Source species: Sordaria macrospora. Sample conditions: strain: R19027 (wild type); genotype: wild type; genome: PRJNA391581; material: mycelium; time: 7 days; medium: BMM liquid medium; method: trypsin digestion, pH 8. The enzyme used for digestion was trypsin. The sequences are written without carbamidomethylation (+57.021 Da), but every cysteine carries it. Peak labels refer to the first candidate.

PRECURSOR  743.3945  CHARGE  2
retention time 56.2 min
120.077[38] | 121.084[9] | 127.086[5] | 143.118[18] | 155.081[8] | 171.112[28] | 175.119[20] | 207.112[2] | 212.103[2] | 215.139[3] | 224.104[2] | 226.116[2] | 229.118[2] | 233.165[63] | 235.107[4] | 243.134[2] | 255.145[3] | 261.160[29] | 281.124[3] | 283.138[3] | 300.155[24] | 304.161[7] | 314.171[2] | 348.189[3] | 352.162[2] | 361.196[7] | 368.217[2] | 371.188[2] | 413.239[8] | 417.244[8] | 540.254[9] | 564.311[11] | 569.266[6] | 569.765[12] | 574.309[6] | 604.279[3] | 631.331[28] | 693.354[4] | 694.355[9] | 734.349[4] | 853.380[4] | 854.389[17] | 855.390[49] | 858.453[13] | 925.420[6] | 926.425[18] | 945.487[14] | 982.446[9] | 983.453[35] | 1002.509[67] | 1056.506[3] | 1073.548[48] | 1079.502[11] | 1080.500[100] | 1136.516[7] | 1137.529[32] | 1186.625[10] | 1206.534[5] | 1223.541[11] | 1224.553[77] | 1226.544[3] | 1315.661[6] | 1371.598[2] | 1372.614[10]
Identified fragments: [(175.12, "y1 +R"), (361.20, "y2 +W"), (574.31, "y5 +GGV"), (631.33, "y6 +G"), (858.45, "y8 +NL"), (945.49, "y9 +S"), (1002.51, "y10 +G"), (1073.55, "y11 +A"), (1186.63, "y12 +L"), (1315.66, "y13 +E"), (171.11, "b2 +AV"), (300.16, "b3 +E"), (413.24, "b4 +L"), (143.12, "a2"), (314.17, "ELA internal")]
Sequences that fit: {"AVELAGSNLGGGVWR": "firm, 99%"}
Modifications: none
Precursor error: +0.6 ppm
Backbone bonds with an ion: 10 of 14
Precursor neutral mass: 1484.774 Da
Order not shown by the fragments: A1-V2, N8-L9, G11-V13
Likely co-fragmented peptide: IFSGPGACEFLER, charge 2, m/z 741.86; its peaks: b2 261.16, y2 304.16, b3 348.19, y3 417.24, y4 564.31, y5 693.35, y6 853.38